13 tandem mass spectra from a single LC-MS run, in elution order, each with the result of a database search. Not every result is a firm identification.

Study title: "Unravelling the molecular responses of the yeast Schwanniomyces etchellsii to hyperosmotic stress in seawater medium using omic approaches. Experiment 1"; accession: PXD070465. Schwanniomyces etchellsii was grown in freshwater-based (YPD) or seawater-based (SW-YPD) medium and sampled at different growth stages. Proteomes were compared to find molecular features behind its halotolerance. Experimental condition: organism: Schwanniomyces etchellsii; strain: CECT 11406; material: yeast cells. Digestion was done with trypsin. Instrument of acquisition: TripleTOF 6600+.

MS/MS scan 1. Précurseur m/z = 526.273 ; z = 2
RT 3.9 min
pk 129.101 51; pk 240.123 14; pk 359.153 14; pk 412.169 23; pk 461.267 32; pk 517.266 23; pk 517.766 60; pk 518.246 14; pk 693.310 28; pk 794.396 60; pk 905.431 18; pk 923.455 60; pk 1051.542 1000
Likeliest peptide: KEAFDKGEK
How sure: fairly high, 90%
Other candidates: -
Modifications: none; Chemical formula: C46H74N12O16; Backbone bonds with an ion: 4 of 8; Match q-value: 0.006
Peak assignments:
461.267 → y4+
794.396 → y7+
923.455 → y8+
905.431 → b8+
129.101 → y1-H2O+
517.266 → p-H2O++
517.766 → p-NH3++
1051.542 → p+

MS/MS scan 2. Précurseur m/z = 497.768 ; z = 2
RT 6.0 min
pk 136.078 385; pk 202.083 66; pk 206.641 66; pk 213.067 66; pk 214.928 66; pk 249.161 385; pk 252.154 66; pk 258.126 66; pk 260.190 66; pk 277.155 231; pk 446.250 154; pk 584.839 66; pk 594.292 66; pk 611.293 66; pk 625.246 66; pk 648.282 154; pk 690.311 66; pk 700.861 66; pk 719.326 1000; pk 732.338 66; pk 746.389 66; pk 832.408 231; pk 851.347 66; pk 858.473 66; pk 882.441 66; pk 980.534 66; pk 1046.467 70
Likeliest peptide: no confident match

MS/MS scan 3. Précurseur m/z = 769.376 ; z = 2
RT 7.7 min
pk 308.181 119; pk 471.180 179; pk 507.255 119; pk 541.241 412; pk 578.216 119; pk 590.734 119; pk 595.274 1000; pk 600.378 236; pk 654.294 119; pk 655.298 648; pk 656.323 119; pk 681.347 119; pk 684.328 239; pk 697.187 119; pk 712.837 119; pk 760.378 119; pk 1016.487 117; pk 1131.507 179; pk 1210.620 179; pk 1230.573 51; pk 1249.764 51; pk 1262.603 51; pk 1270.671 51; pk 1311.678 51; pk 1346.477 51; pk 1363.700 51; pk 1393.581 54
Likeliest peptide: LGHVDGHATLTC[+57.0215]EK
How sure: fairly high, 90%
Other candidates: -
Modifications: carbamidomethylation on C12; Chemical formula: C64H104N20O22S; Backbone bonds with an ion: 6 of 13; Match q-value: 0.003
Peak assignments:
1016.487 → y9+
1131.507 → y10+
1230.573 → y11+
684.328 → y12++
712.837 → y13++
1262.603 → b12+
760.378 → p-H2O++

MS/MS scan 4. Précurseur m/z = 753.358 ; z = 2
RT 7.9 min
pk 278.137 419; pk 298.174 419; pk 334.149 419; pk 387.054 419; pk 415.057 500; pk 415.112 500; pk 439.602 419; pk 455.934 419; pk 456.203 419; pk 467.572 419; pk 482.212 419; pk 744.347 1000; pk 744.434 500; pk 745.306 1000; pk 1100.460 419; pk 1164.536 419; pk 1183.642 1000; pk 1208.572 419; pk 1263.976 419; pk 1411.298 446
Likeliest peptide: no reliable match

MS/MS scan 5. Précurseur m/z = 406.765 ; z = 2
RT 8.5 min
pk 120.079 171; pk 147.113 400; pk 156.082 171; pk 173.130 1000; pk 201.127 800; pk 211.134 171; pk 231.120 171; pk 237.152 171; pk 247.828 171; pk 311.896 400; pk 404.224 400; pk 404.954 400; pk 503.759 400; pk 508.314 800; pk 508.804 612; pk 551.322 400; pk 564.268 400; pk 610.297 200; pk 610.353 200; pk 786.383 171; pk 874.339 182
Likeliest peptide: no peptide assigned

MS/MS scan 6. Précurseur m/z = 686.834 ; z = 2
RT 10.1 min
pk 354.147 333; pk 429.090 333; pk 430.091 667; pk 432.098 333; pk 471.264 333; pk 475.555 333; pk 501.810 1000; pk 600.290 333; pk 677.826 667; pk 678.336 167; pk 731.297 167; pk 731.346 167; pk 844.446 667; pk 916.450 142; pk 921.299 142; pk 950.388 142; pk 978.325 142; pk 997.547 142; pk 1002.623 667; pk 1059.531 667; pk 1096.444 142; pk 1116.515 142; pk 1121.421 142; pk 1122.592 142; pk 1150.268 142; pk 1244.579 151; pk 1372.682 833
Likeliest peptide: QGQGSALMEQPAR
How sure: medium, 75%
Other candidates: -
Peak assignments:
471.264 → y4+
731.346 → y6+
844.446 → y7+
1059.531 → y10+
354.147 → b4-NH3+
677.826 → p-H2O++
678.336 → p-NH3++

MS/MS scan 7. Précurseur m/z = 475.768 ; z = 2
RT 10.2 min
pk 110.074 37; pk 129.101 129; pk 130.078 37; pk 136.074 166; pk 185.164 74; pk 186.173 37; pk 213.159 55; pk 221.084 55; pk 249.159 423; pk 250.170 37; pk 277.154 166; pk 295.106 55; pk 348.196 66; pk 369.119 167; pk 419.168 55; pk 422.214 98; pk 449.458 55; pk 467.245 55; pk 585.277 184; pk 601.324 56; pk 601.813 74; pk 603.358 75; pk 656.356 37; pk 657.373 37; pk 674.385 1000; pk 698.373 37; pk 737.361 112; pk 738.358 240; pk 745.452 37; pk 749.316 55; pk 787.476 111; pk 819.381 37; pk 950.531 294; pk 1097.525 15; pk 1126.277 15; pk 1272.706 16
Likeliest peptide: YLAQTLNK
How sure: low, 45%
Other candidates: -
Peak assignments:
603.358 → y5+
674.385 → y6+
787.476 → y7+
277.154 → b2+
348.196 → b3+
657.373 → y6-NH3+
249.159 → a2+
136.074 → Imm-Y

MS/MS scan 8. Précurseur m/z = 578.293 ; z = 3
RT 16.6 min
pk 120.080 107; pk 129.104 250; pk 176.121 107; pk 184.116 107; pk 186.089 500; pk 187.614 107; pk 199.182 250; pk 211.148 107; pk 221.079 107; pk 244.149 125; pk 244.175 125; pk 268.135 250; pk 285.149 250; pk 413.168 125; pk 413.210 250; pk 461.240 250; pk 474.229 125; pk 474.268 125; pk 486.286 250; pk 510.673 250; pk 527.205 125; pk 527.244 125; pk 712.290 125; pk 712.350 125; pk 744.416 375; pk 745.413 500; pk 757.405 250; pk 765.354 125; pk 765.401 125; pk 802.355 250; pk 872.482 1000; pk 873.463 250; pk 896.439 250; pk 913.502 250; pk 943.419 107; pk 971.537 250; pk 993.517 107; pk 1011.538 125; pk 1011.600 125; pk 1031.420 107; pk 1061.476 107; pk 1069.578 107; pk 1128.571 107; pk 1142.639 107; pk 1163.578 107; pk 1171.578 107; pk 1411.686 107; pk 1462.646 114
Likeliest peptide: no confident match

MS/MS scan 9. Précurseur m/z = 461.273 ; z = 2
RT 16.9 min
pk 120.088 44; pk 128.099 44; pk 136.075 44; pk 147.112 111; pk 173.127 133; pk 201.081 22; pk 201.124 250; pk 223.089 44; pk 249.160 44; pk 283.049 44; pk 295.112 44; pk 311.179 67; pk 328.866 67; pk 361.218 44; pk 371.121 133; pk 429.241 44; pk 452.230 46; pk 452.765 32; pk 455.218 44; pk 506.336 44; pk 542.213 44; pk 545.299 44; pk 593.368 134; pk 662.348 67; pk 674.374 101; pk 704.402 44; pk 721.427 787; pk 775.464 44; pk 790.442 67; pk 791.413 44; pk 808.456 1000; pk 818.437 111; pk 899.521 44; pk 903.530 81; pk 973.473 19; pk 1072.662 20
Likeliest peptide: LSQSFVIK
How sure: fairly high, 95%
Other candidates: -
Modifications: none; Chemical formula: C43H72N10O12; Backbone bonds with an ion: 6 of 7; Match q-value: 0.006
Peak assignments:
147.112 → y1+
506.336 → y4+
593.368 → y5+
721.427 → y6+
361.218 → y6++
808.456 → y7+
201.124 → b2+
662.348 → b6+
704.402 → y6-NH3+
790.442 → y7-H2O+
173.127 → a2+
452.765 → p-NH3++

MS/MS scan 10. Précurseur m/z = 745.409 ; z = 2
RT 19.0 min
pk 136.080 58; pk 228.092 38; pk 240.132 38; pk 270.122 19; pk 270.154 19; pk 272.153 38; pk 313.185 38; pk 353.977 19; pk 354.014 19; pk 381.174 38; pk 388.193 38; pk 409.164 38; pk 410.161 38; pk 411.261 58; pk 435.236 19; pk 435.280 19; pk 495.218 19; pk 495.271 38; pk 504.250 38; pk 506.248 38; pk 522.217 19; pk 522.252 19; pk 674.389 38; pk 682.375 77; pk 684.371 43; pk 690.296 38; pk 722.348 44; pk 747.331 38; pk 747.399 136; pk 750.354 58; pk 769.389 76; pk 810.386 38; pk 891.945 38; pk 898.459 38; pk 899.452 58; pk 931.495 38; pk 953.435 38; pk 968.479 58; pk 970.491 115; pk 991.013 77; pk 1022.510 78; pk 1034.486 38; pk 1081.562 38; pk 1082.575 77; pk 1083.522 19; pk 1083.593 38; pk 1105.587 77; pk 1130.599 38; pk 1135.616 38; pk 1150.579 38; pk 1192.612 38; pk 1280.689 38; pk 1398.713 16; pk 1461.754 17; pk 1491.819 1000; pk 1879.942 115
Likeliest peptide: NAAKALFGASAGANVK
How sure: low, 45%
Other candidates: SRSGSALSLYHRR - very low, 5%
Peak assignments (first sequence):
1105.587 → y12+
931.495 → b10+
1130.599 → b13+

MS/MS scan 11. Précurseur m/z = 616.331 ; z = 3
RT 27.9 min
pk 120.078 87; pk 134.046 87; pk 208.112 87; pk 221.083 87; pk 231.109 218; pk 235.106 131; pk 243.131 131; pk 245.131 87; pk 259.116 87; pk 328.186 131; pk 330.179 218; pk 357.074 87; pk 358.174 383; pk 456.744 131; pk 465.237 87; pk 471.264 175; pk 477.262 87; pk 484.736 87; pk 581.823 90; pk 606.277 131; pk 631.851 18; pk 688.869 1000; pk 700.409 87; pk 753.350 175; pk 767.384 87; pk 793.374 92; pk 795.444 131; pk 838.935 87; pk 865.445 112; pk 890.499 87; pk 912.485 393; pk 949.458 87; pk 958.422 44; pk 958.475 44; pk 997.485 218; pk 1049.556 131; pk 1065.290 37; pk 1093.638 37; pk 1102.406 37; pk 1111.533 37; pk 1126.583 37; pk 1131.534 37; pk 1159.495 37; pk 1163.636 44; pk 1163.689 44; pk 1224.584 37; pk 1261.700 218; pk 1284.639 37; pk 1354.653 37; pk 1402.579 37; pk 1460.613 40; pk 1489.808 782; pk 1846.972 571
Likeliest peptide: no peptide assigned

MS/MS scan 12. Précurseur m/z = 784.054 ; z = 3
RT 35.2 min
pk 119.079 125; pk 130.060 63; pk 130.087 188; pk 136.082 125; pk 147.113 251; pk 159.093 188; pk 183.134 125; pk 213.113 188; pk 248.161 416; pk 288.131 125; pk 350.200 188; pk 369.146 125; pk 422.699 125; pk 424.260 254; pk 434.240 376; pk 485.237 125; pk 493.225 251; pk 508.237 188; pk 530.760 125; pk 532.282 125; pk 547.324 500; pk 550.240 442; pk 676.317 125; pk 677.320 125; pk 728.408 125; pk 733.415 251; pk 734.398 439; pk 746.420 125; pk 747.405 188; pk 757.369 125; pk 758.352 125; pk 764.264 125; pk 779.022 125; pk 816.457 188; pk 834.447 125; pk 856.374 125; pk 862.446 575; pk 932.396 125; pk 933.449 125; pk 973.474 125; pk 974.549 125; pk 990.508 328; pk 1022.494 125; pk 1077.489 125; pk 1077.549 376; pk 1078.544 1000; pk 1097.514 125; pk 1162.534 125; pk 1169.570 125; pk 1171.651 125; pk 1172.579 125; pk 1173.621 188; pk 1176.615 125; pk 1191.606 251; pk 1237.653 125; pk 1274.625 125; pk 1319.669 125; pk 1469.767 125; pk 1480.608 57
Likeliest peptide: LLNT[+79.9663]PGPASTQLSQEWLWTK
How sure: fairly high, 90%
Other candidates: -
Modifications: phosphorylation on T4; Chemical formula: C104H161N26O34P; Backbone bonds with an ion: 9 of 19; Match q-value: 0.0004
Peak assignments:
147.113 → y1+
248.161 → y2+
434.240 → y3+
547.324 → y4+
733.415 → y5+
862.446 → y6+
990.508 → y7+
1077.549 → y8+
676.317 → b6+
130.087 → y1-NH3+
973.474 → y7-NH3+
530.760 → y8-NH3++
424.260 → b4-H3PO4+
746.420 → b8-H3PO4+
485.237 → internal PASTQ
159.093 → Imm-W

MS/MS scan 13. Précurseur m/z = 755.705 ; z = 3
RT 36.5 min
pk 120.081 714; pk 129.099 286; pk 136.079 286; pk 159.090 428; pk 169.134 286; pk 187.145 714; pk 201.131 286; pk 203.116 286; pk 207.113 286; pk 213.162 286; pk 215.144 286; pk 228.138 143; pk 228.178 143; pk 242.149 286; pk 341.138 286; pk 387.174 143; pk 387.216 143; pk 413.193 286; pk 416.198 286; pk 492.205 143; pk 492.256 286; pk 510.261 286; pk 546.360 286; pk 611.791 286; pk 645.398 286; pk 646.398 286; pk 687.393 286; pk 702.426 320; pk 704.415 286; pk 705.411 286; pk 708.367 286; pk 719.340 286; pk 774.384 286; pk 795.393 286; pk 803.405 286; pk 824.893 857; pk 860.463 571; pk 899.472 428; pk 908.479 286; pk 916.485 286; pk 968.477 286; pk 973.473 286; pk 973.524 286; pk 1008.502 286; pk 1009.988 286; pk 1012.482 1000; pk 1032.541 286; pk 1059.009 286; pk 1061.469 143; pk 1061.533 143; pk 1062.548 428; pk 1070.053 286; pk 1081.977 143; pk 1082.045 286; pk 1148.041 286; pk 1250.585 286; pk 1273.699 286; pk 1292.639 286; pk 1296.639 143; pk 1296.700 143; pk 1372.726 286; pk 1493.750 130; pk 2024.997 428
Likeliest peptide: IQFEVPDDMKGPIYFFYR
How sure: medium, 75%
Other candidates: -
Peak assignments:
795.393 → y5+
908.479 → y6+
1062.548 → y8+
824.893 → y13++
1012.482 → y16++
242.149 → b2+
120.081 → Imm-F